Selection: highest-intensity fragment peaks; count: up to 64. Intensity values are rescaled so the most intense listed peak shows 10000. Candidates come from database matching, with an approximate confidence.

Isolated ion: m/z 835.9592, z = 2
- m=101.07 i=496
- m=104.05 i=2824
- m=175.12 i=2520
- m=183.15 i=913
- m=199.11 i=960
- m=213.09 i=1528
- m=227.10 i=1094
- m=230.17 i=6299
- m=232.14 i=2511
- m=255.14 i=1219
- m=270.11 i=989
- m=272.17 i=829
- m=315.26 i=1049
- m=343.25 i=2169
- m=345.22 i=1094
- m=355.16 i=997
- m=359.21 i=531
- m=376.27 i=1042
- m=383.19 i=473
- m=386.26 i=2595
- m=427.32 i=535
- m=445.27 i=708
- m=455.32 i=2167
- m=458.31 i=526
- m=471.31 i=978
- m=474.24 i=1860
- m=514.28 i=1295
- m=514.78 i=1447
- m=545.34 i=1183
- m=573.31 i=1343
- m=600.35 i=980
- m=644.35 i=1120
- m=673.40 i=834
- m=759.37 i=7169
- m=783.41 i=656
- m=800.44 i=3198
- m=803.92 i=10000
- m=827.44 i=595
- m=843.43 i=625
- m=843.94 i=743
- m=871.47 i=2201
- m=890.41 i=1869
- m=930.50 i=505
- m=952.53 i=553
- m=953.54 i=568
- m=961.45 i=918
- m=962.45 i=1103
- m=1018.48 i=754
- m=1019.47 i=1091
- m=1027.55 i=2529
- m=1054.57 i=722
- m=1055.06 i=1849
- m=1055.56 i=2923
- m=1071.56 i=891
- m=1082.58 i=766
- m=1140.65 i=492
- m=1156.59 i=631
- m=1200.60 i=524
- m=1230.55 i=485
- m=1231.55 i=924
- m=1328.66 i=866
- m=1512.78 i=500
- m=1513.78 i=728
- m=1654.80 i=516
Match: [TMT6plex]-IQEGVN[Deamidated]GVIQMPR - 0.98
Molecular formula: C69[13C]4H124N19[15N]O22S | Calculated mass: 1669.9024 Da | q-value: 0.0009 | Protein: Acetyl-coenzyme A carboxylase carboxyl transferase subunits beta/alpha (DQK91_13290, A0A6P1ZHS4) | Residues: 637-649 | Species: Oceanidesulfovibrio marinus | Precursor neutral mass: 1669.904 Da | Residues the ladder does not order: G4-N6, G7-V8, Q10-M11
Identified fragments:
- m=101.07 i=496 <immonium Q>
- m=104.05 i=2824 <immonium M>
- m=175.12 i=2520 <y1>
- m=183.15 i=913 <unassigned>
- m=199.11 i=960 <unassigned>
- m=213.09 i=1528 <unassigned>
- m=227.10 i=1094 <unassigned>
- m=230.17 i=6299 <whole tag>
- m=232.14 i=2511 <unassigned>
- m=255.14 i=1219 <y2-NH3>
- m=270.11 i=989 <unassigned>
- m=272.17 i=829 <y2>
- m=315.26 i=1049 <a1>
- m=343.25 i=2169 <b1>
- m=345.22 i=1094 <unassigned>
- m=355.16 i=997 <unassigned>
- m=359.21 i=531 <unassigned>
- m=376.27 i=1042 <unassigned>
- m=383.19 i=473 <unassigned>
- m=386.26 i=2595 <unassigned>
- m=427.32 i=535 <unassigned>
- m=445.27 i=708 <unassigned>
- m=455.32 i=2167 <unassigned>
- m=458.31 i=526 <unassigned>
- m=471.31 i=978 <b2>
- m=474.24 i=1860 <unassigned>
- m=514.28 i=1295 <unassigned>
- m=514.78 i=1447 <unassigned>
- m=545.34 i=1183 <unassigned>
- m=573.31 i=1343 <unassigned>
- m=600.35 i=980 <b3>
- m=644.35 i=1120 <unassigned>
- m=673.40 i=834 <unassigned>
- m=759.37 i=7169 <unassigned>
- m=783.41 i=656 <y7-NH3>
- m=800.44 i=3198 <y7>
- m=803.92 i=10000 <unassigned>
- m=827.44 i=595 <precursor-NH3^2>
- m=843.43 i=625 <unassigned>
- m=843.94 i=743 <unassigned>
- m=871.47 i=2201 <b6>
- m=890.41 i=1869 <unassigned>
- m=930.50 i=505 <unassigned>
- m=952.53 i=553 <unassigned>
- m=953.54 i=568 <unassigned>
- m=961.45 i=918 <unassigned>
- m=962.45 i=1103 <unassigned>
- m=1018.48 i=754 <unassigned>
- m=1019.47 i=1091 <unassigned>
- m=1027.55 i=2529 <b8>
- m=1054.57 i=722 <unassigned>
- m=1055.06 i=1849 <unassigned>
- m=1055.56 i=2923 <unassigned>
- m=1071.56 i=891 <y10>
- m=1082.58 i=766 <unassigned>
- m=1140.65 i=492 <b9>
- m=1156.59 i=631 <unassigned>
- m=1200.60 i=524 <y11>
- m=1230.55 i=485 <unassigned>
- m=1231.55 i=924 <unassigned>
- m=1328.66 i=866 <y12>
- m=1512.78 i=500 <unassigned>
- m=1513.78 i=728 <unassigned>
- m=1654.80 i=516 <unassigned>

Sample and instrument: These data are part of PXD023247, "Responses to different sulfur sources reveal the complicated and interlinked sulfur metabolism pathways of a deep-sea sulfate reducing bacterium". Sample source (organism): Oceanidesulfovibrio marinus. Experimental condition: run type: fraction series; strain: CS1; material: cells. Protease: trypsin. For these measurements the instrument was Q Exactive Plus and fragmentation was done by HCD.